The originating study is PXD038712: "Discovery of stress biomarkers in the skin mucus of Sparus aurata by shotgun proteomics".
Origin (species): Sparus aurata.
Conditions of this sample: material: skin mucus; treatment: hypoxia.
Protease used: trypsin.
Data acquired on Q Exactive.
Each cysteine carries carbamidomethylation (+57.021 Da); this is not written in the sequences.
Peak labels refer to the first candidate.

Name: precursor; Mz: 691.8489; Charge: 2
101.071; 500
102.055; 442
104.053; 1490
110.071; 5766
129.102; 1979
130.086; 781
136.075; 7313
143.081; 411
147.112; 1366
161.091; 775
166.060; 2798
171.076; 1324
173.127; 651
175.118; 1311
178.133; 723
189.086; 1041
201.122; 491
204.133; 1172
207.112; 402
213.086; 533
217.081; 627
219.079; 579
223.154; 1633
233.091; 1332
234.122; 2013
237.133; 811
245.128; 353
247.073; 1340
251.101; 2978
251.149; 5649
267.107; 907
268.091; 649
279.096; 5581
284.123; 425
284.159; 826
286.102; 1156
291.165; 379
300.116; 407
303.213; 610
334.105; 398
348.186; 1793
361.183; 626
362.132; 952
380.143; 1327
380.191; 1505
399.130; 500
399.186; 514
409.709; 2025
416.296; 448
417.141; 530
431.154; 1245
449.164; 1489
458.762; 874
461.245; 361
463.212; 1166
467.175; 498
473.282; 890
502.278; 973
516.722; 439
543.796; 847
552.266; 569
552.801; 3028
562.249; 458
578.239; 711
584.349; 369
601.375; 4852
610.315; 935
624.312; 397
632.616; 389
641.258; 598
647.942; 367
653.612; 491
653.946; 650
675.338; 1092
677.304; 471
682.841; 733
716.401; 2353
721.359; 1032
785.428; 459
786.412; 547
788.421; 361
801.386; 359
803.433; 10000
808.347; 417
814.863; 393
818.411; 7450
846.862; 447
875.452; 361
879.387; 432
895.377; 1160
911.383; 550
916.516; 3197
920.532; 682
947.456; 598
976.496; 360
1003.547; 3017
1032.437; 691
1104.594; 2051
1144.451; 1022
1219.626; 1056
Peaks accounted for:
m/z 101.071: Q immonium
m/z 129.102: y(1)-H2O
m/z 130.086: y(1)-NH3
m/z 136.075: Y immonium
m/z 147.112: y(1)
m/z 161.091: TS-CO internal
m/z 171.076: TS-H2O internal
m/z 173.127: SL-CO internal
m/z 189.086: TS internal
m/z 201.122: SL internal
m/z 217.081: DT internal
m/z 251.101: a(2)
m/z 279.096: b(2)
m/z 303.213: y(2)
m/z 362.132: b(3)-H2O
m/z 380.143: b(3)
m/z 416.296: y(3)
m/z 449.164: b(4)-H2O
m/z 458.762: y(8)(2+)
m/z 467.175: b(4)
m/z 502.278: y(9)(2+)
m/z 543.796: y(10)-H2O(2+)
m/z 552.801: y(10)(2+)
m/z 562.249: b(5)-H2O
m/z 584.349: y(5)-NH3
m/z 601.375: y(5)
m/z 610.315: y(11)(2+)
m/z 682.841: precursor-H2O(2+)
m/z 716.401: y(6)
m/z 785.428: y(7)-H2O
m/z 786.412: y(7)-NH3
m/z 803.433: y(7)
m/z 916.516: y(8)
m/z 1003.547: y(9)
m/z 1104.594: y(10)
m/z 1219.626: y(11)
Call: YDTSLSDGQLRK (almost certain)
Modified residues: none
Error: -0.4 ppm
Backbone bonds with an ion: 10 of 11
Neutral mass: 1381.683 Da
Stretches of unproven order: G8-Q9
Probably co-isolated: LHETAAM(+15.99)AAQHSMVDDGSGK/3 at m/z 691.31, with y(2) 204.133, b(2) 251.149, y(3) 291.165, y(4) 348.186, b(3) 380.191, y(5) 463.212, y(6) 578.239, y(7) 677.304, y(8) 808.347, y(9) 895.377, y(10) 1032.437